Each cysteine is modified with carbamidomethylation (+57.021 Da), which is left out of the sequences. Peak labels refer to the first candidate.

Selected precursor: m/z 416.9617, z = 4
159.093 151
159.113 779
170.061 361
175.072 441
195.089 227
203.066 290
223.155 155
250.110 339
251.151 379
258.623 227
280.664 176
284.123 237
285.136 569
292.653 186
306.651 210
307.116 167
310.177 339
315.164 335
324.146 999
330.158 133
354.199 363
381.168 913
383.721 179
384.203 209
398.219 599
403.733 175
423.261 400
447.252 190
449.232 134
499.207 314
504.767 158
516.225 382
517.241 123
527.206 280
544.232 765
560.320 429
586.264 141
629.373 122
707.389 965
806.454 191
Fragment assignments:
310.177  y2 +YK
423.261  y3 +L
560.320  y4 +H
280.664  y4^2
707.389  y5 +F
354.199  y5^2
806.454  y6 +V
403.733  y6^2
447.252  y7^2 +S
504.767  y8^2 +D
324.146  b2 +WH
381.168  b3 +G
544.232  b4 +Y
175.072  internal DS-CO
195.089  internal HG
203.066  internal DS
223.155  internal HL-CO
251.151  internal HL
285.136  internal FH
384.203  internal VFH
398.219  internal FHL
159.093  immonium W
Peptide: WHGYIDSVFHLYK (prob. 99%)
Calculated monoisotopic mass: 1663.8147 Da
Precursor error: +1.8 ppm
From protein: tyrosinase (A0A8R2R5Q3)

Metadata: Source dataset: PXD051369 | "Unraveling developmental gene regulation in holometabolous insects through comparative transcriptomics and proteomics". Species: Bombyx mori. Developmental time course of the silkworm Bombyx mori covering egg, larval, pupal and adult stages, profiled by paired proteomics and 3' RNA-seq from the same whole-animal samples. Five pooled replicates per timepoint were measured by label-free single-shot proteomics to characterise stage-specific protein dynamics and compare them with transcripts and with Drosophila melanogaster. Recorded for this sample: material: whole animal; time: pupa, day 3 post-pupation; stage: pupa. Digest: trypsin. Tandem mass spectra were obtained on Orbitrap Exploris 480 by means of HCD fragmentation.